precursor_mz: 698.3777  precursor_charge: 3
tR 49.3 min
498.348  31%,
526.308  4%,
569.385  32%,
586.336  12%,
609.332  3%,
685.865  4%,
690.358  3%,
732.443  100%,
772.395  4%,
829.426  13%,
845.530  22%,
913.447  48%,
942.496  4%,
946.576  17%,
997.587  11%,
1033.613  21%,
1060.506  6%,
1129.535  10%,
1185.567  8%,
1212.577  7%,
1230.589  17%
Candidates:
1. VPIICTGNDFSTLYAPLIR (confidence 0.90)
Chemical formula: C96H153N23O27S; Theoretical neutral mass: 2092.1027 Da; Explained intensity: 81%; Cleavages seen: 8 of 18; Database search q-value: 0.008; Residues whose order the peaks leave open: V1-C5, T6-D9, P16-R19
Annotation:
y4 498.35
b5 526.31
y5 569.39
y6 732.44
y7 845.53
b9 913.45
y8 946.58
y9 1033.61
b10 1060.51
b11-H2O 1129.54
b12-H2O 1230.59

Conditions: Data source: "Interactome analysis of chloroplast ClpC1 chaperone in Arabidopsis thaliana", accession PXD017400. Sample from Arabidopsis thaliana. Recorded for this sample: material: rosette leaf, StrepTactin affinity eluate. Proteins were cut into peptides with trypsin. The mass spectrometer was Q Exactive.